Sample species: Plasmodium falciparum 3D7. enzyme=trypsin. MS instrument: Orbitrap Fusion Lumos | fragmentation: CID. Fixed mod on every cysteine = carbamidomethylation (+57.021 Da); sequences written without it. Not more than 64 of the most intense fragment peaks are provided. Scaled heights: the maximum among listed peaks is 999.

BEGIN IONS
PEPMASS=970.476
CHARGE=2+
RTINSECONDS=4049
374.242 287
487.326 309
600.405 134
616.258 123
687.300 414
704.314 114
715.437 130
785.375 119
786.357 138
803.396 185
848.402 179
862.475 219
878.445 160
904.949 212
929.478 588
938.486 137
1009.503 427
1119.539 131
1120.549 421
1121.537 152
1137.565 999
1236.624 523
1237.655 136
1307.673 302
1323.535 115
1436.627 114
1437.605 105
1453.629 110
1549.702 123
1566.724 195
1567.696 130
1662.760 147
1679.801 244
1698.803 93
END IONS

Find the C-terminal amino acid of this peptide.
It is lysine (K).

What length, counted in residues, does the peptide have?
16 residues long.

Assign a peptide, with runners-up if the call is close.
QLFDEAVQM(ox)M(ox)DLLINK 0.99

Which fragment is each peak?
374.242 y(3), 487.326 y(4), 600.405 y(5), 715.437 y(6), 862.475 y(7), 1009.503 y(8), 1137.565 y(9), 1236.624 y(10), 1307.673 y(11), 1698.803 y(14), 704.314 b(6), 803.396 b(7), 1453.629 b(12), 1566.724 b(13), 1679.801 b(14), 1119.539 y(9)-H2O, 1120.549 y(9)-NH3, 616.258 b(5)-NH3, 687.300 b(6)-NH3, 785.375 b(7)-H2O, 786.357 b(7)-NH3, 1323.535 b(11)-NH3, 1436.627 b(12)-NH3, 1549.702 b(13)-NH3, 1662.760 b(14)-NH3, 938.486 precursor-CH4SO++

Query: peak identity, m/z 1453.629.
The ion b(12) gives the peak at m/z 1453.629; it corresponds to the first 12 residues (QLFDEAVQMMDL), charge 1+.

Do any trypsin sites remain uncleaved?
No missed sites.

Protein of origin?
MSP7-like protein (PF3D7_1334500, Q8IDY3), residues 568 to 583.